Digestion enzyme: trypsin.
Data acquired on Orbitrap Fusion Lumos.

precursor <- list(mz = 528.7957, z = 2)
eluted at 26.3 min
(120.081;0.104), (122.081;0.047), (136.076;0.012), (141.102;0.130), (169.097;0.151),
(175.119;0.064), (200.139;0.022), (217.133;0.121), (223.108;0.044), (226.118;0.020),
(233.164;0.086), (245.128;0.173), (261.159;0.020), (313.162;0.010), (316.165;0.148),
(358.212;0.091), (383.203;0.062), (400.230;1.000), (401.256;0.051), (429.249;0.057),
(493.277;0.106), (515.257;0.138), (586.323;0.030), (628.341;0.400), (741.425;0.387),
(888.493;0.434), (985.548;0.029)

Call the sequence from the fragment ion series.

With m/z 528.7957 and charge 2+, the precursor has a neutral mass of 1055.577 Da.

y-ion series, C-terminus onward, starting at 19.018 (water plus a proton):
y1 175.119: +156.101 = R
y3 400.230: +225.111 = maybe P + Q; order not shown
y4 515.257: +115.027 = D
y5 628.341: +113.084 = L/I
y6 741.425: +113.084 = L/I
y7 888.493: +147.068 = F
y8 985.548: +97.055 = P
From the end of the y ladder to the whole peptide (MH+): 71.04 = A

b series, reading in from the N-terminus, initial value a proton (1.007):
b2 169.097: +168.090 = maybe A + P; order not shown
b3 316.165: +147.068 = F
b4 429.249: +113.084 = L/I

These steps get as far as APFLLD<gap 225.111>R, leaving the gaps open. L stands for leucine or isoleucine, which have the same mass.

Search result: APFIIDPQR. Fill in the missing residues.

225.111 Da is PQ, whose residues add up to 225.111.
The whole peptide comes to 1055.576 Da, against 1055.577 measured.

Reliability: firm, 99%
Matched peaks:
- 120.08: Imm-F
- 141.10: a2
- 169.10: b2
- 175.12: y1
- 217.13: internal PF-CO
- 226.12: internal PQ
- 233.16: internal FI-CO
- 245.13: internal PF
- 261.16: internal FI
- 316.17: b3
- 358.21: internal PFI
- 383.20: y3-NH3
- 400.23: y3
- 401.26: a4
- 429.25: b4
- 493.28: y8++
- 515.26: y4
- 586.32: internal PFIID
- 628.34: y5
- 741.43: y6
- 888.49: y7
- 985.55: y8